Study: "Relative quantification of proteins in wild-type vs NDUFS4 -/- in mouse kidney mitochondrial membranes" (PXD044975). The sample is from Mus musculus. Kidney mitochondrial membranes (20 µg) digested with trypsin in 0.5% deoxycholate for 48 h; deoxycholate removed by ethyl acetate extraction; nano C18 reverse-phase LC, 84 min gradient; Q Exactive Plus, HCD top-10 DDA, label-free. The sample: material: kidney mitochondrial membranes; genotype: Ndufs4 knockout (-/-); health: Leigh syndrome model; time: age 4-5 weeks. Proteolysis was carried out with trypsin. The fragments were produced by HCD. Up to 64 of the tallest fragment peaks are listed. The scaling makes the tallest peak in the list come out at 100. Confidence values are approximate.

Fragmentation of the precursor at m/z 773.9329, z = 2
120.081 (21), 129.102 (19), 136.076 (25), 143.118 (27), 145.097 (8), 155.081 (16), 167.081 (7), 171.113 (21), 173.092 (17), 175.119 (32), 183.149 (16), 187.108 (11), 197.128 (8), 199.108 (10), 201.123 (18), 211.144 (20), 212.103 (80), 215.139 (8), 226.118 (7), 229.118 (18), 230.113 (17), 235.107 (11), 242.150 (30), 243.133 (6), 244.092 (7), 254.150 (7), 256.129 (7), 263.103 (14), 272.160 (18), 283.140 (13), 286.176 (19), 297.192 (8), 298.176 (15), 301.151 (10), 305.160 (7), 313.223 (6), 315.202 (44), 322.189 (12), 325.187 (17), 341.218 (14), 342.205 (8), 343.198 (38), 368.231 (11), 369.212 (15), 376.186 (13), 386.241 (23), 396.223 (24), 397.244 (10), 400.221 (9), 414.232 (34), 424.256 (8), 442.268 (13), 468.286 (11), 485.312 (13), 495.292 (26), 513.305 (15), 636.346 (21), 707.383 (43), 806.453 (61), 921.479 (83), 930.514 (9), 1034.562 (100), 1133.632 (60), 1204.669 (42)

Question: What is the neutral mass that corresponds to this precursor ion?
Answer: Computed: 1545.851 Da. Method: (m/z − 1.00728) × 2.

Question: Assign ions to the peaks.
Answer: {"y1 +R": 175.119, "y2 +F": 322.189, "y5 +TNV": 636.346, "y6 +A": 707.383, "y7 +V": 806.453, "y8 +D": 921.479, "y9 +I": 1034.562, "y10 +V": 1133.632, "y11 +A": 1204.669, "b2 +AT": 173.092, "b3 +G": 230.113, "b4 +L": 343.198, "b5 +A": 414.232, "b6 +V": 513.305, "y2-NH3": 305.160, "b2-H2O": 155.081, "b3-H2O": 212.103, "b4-H2O": 325.187, "b5-H2O": 396.223, "b6-H2O": 495.292, "a2": 145.097, "a4": 315.202, "a5": 386.241, "a6": 485.312, "GL-CO internal": 143.118, "GL internal": 171.113, "ID-CO internal": 201.123, "ID internal": 229.118, "GLA internal": 242.150, "TGL-H2O internal": 254.150, "TGL internal": 272.160, "GLAV internal": 341.218, "F immonium": 120.081}

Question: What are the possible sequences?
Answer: ATGLAVIDVATNVFR
Conf.: confident, 99%

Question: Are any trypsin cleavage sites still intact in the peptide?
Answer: None were missed.

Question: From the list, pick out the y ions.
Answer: y1, y2, y5, y6, y7, y8, y9, y10 and y11.